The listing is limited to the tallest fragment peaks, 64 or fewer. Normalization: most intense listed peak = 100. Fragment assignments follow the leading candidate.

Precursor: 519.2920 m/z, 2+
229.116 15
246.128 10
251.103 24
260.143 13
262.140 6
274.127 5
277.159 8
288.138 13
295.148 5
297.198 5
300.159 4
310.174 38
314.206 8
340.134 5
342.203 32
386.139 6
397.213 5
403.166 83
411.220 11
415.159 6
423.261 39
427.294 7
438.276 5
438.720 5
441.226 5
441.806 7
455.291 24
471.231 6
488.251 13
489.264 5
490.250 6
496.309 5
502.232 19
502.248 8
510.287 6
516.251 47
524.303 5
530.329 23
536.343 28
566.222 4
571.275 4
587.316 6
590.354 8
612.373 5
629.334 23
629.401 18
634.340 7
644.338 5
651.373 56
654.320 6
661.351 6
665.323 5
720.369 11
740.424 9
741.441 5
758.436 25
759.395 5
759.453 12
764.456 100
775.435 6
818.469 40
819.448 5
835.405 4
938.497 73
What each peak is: y6 764.456, internal C(pam)LD 403.166, y7 938.497, y5 651.373, internal C(pam)LDI 516.251, y3 423.261, y2 310.174, internal LDI 342.203, y4 536.343, b4 502.232, a2 246.128, y5-NH3 634.340, parent-H2O++ 510.287, b2 274.127
Leading candidate: VC(pam)LDIIYK
Assignment confidence: high, 99%
Not ruled out: none close
Formula: C48H80N10O13S | Intensity explained: 53% | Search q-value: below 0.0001 | Source protein: DNA-dependent protein kinase catalytic subunit (PRKDC, P78527) | Position in protein: 2434-2441 | Protein's organism: Homo sapiens | Observed mass: 1036.569 Da | Order taken from the database: Y7-K8

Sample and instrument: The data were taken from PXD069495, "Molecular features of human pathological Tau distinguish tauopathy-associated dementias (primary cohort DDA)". The origin of the sample is Homo sapiens. Sample conditions: material: cerebral cortex; clinical group: chronic traumatic encephalopathy; extract: sarkosyl-insoluble fraction. Protease for the digest: trypsin. Spectra from timsTOF Pro.